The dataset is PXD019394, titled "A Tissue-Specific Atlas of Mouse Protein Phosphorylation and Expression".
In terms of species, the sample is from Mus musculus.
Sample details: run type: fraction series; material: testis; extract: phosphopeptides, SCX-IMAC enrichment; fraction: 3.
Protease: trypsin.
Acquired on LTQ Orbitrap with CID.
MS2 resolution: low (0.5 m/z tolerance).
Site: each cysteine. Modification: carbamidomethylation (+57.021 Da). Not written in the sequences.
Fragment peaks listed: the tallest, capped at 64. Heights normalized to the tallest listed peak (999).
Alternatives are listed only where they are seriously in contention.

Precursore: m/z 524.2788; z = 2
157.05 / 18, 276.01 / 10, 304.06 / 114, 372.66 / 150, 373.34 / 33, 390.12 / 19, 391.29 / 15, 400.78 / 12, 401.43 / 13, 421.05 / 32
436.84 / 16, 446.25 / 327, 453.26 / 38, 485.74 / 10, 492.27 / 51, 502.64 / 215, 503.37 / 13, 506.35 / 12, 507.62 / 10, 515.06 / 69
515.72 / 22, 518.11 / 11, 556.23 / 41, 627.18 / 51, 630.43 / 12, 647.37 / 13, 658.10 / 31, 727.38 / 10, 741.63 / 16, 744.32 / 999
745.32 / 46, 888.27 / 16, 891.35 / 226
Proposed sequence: (carb)-LFPSGLDQK
Match confidence: probable, 85%
PTMs: carbamylation on the N-terminus
Calculated monoisotopic mass: 1046.5397 Da
Precursor error: +3.2 ppm
Bond coverage: 3 of 8
Organism: Mus musculus
Measured neutral mass: 1046.543 Da
Residues whose order the peaks leave open: P3-L6, D7-K9
Marked peaks:
157.05 / 18 ?, 276.01 / 10 ?, 304.06 / 114 b(2), 372.66 / 150 y(7)++, 373.34 / 33 ?, 390.12 / 19 y(3), 391.29 / 15 ?, 400.78 / 12 ?, 401.43 / 13 ?, 421.05 / 32 ?
436.84 / 16 ?, 446.25 / 327 y(8)++, 453.26 / 38 ?, 485.74 / 10 ?, 492.27 / 51 ?, 502.64 / 215 ?, 503.37 / 13 ?, 506.35 / 12 ?, 507.62 / 10 ?, 515.06 / 69 parent-H2O++
515.72 / 22 ?, 518.11 / 11 ?, 556.23 / 41 ?, 627.18 / 51 ?, 630.43 / 12 ?, 647.37 / 13 ?, 658.10 / 31 ?, 727.38 / 10 ?, 741.63 / 16 ?, 744.32 / 999 y(7)
745.32 / 46 ?, 888.27 / 16 ?, 891.35 / 226 y(8)